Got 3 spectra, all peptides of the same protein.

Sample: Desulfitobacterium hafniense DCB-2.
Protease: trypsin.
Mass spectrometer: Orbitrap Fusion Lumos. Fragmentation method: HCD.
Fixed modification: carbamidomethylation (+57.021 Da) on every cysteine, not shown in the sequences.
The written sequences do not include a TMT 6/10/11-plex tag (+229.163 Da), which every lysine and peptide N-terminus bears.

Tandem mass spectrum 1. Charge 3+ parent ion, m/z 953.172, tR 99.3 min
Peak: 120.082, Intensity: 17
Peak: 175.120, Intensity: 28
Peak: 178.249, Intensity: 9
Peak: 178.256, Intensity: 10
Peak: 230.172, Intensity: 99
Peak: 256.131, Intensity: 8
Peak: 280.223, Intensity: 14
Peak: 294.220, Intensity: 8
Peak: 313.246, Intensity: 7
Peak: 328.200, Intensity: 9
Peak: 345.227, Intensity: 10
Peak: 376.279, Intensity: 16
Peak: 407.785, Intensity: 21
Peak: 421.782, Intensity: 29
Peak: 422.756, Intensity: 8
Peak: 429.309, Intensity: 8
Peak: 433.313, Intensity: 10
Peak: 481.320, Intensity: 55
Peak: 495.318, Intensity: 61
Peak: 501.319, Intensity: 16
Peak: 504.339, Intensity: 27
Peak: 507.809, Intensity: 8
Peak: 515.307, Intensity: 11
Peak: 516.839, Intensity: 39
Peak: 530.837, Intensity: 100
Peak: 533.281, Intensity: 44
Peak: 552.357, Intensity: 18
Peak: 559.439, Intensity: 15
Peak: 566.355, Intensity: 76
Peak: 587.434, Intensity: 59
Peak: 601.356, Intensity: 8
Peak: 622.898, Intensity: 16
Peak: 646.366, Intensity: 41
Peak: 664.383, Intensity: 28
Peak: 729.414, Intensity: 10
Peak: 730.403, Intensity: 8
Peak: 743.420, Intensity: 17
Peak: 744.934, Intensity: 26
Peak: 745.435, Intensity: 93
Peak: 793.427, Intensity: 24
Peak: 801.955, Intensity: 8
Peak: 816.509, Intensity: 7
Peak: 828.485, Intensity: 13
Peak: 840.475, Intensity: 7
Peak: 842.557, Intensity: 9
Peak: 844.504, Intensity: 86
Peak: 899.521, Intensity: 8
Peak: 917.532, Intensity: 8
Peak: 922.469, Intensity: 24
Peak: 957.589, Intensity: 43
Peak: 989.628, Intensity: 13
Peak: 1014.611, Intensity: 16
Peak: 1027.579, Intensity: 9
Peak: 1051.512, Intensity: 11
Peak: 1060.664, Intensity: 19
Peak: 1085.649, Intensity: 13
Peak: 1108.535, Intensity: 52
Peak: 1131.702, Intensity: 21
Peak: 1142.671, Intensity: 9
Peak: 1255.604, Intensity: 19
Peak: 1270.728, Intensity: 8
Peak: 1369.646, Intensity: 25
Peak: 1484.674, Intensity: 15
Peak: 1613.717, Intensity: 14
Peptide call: KPGTFAAIEDNFGEEEYGVGLR (99%)
Explained peaks:
120.08  immonium F
175.12  y1
230.17  cleaved tag
256.13  internal PGT
294.22  b1²⁺
328.20  y3-NH3
345.23  y3
421.78  b4²⁺
495.32  b5²⁺
501.32  y5
530.84  b6²⁺
559.44  a1
566.36  b7²⁺
587.43  b1
622.90  b8²⁺
664.38  y6
744.93  b10²⁺
793.43  y7
801.96  b11²⁺
842.56  b4
922.47  y8
989.63  b5
1051.51  y9
1060.66  b6
1108.54  y10
1131.70  b7
1255.60  y11
1369.65  y12
1484.67  y13
1613.72  y14

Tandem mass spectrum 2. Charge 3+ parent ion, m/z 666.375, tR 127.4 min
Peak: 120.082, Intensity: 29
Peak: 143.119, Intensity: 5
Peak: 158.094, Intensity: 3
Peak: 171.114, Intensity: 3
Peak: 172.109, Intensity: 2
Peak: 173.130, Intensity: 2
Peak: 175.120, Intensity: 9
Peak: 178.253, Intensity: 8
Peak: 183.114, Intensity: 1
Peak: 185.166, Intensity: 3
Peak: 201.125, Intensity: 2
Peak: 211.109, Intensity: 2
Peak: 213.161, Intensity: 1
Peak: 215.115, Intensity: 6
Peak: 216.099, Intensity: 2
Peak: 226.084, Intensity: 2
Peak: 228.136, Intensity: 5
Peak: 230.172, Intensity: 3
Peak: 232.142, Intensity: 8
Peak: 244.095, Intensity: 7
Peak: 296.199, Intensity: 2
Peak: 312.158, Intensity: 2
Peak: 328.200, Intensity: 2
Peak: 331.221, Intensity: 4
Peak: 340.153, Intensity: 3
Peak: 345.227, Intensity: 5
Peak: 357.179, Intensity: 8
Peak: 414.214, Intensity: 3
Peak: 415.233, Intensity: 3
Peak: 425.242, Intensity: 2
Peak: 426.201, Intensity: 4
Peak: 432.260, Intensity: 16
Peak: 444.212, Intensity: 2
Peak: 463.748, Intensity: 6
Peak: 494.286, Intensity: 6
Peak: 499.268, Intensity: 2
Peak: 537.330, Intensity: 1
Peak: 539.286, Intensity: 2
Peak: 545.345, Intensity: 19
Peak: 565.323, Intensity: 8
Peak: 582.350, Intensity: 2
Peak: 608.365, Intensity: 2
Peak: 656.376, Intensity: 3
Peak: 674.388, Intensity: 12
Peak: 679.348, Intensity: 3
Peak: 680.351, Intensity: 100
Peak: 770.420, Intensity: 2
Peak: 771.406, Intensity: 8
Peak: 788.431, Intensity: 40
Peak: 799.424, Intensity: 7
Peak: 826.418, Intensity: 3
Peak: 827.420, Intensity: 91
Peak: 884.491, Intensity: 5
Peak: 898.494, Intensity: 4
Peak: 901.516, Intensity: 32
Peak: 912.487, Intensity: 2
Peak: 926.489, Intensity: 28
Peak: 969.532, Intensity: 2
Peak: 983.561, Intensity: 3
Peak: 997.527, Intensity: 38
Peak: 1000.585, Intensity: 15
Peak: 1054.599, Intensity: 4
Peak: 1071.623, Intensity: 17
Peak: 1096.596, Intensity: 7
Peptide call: TYADFVAVLNELSIGR (99%)
Explained peaks:
120.08  immonium F
143.12  internal VA-CO
158.09  y1-NH3
171.11  internal VA
173.13  internal LS-CO
175.12  y1
183.11  internal LS-H2O
185.17  internal VL-CO
201.13  internal LS
213.16  internal VL
215.12  y2-NH3
216.10  internal NE-CO
226.08  internal NE-H2O
228.14  internal LN
230.17  cleaved tag
232.14  y2
244.10  internal NE
328.20  y3-NH3
331.22  b1
345.23  y3
357.18  internal LNE
415.23  y4-NH3
432.26  y4
444.21  internal NELS
494.29  b2
537.33  a3
545.35  y5
565.32  b3
656.38  y6-H2O
674.39  y6
680.35  b4
770.42  y7-H2O
771.41  y7-NH3
788.43  y7
799.42  a5
827.42  b5
884.49  y8-NH3
898.49  a6
901.52  y8
926.49  b6
969.53  a7
983.56  y9-NH3
997.53  b7
1000.59  y9
1054.60  y10-NH3
1071.62  y10
1096.60  b8

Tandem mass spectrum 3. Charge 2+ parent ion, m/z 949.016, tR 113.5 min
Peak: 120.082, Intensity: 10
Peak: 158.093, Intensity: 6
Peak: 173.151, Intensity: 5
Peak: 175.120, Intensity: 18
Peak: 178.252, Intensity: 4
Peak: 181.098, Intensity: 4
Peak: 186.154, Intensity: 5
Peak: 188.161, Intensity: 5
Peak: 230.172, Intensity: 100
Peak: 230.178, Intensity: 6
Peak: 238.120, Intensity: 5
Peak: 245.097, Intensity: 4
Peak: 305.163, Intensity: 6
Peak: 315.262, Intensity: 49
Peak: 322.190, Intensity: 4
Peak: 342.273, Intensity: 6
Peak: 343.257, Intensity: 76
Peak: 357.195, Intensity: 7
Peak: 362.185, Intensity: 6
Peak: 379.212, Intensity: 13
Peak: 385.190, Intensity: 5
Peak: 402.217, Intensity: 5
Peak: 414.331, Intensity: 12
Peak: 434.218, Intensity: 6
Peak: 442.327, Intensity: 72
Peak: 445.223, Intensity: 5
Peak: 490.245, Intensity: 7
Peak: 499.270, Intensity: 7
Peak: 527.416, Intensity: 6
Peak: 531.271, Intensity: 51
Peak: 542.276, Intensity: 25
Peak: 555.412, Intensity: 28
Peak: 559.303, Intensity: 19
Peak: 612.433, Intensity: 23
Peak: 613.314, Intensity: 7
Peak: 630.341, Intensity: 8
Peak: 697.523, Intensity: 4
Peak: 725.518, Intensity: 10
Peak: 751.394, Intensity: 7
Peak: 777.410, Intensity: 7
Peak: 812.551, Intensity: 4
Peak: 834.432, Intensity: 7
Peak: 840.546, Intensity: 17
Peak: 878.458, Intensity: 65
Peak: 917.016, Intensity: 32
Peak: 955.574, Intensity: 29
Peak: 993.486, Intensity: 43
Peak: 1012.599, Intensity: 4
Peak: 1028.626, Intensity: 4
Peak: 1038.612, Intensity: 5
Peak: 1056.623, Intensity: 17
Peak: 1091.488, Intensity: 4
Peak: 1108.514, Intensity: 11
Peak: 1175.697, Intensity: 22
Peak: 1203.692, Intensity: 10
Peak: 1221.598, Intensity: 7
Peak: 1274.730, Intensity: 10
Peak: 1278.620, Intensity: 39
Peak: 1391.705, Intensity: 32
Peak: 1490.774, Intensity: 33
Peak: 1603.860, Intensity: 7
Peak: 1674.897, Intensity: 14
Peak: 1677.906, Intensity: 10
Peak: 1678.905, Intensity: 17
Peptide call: IVIGLDDTFAPM(ox)GFR (99%)
Explained peaks:
120.08  immonium F
158.09  y1-NH3
175.12  y1
230.17  cleaved tag
305.16  y2-NH3
315.26  a1
322.19  y2
343.26  b1
362.19  y3-NH3
379.21  y3
414.33  a2
442.33  b2
527.42  a3
555.41  b3
559.30  y5-CH4SO
612.43  b4
630.34  y6-CH4SO
697.52  a5
725.52  b5
777.41  y7-CH4SO
812.55  a6
840.55  b6
878.46  y8-CH4SO
917.02  precursor-CH4SO²⁺
955.57  b7
993.49  y9-CH4SO
1028.63  a8
1038.61  b8-H2O
1056.62  b8
1108.51  y10-CH4SO
1175.70  a9
1203.69  b9
1221.60  y11-CH4SO
1274.73  b10
1278.62  y12-CH4SO
1391.71  y13-CH4SO
1490.77  y14-CH4SO

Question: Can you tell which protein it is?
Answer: Extracellular solute-binding protein family 3 (Dhaf_4550, B8FWQ3).

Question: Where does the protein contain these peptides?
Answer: IVIGLDDTFAPMGFR (49-63), TYADFVAVLNELSIGR (183-198), KPGTFAAIEDNFGEEEYGVGLR (216-237).

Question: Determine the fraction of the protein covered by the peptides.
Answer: Coverage: 53 of 274 residues, 19%.